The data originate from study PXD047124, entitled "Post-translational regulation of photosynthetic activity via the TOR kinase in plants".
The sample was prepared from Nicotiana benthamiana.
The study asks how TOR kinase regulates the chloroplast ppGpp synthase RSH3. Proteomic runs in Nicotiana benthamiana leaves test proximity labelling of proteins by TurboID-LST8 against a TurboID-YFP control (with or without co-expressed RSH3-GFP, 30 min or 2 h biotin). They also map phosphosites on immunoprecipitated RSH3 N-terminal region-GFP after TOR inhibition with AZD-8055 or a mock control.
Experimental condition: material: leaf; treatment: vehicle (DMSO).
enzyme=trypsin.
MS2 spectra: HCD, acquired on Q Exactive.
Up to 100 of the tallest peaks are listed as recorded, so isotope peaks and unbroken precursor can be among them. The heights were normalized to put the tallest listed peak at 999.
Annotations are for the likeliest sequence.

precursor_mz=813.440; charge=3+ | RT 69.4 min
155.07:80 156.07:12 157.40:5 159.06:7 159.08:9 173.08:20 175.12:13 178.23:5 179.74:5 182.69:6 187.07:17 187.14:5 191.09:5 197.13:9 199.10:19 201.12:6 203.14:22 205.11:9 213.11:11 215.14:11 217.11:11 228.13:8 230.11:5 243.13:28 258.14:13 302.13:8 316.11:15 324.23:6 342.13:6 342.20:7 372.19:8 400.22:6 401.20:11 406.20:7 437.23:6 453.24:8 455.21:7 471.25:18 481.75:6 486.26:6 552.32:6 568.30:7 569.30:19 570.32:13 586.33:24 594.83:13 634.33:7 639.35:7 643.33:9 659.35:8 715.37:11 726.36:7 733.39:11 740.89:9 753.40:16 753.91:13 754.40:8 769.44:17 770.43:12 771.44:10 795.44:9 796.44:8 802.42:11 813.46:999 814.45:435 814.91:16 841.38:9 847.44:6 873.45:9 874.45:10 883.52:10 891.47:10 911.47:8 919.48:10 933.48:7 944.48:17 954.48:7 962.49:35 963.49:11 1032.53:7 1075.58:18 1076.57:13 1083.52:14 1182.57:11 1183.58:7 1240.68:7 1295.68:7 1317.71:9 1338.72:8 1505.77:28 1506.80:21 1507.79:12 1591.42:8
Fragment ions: y2 = 203.14; b3 = 228.13; b5 = 400.22; b6 = 471.25; b7 = 570.32; b8 = 733.39; b10 = 891.47; b11 = 962.49; b12 = 1075.58; b14 = 1317.71; b6-18 = 453.24; b7-18 = 552.32; b8-18 = 715.37; b9-18 = 802.42; b10-18 = 873.45; b11-18 = 944.48; GAT internal = 230.11; TAE internal = 302.13; TAEV internal = 401.20; LEY internal = 406.20; b11 isotope = 963.49; b12 isotope = 1076.57
First choice: VGATAAVYSAAILEYLTAEVLELA
Assignment confidence: 0.90
Explained intensity: 11%
Bond coverage: 10 of 23
Measured neutral mass: 2437.298 Da
Residues whose order the peaks leave open: V1-A3, T4-A5, S9-A10, L13-E14, Y15-E22, L23-A24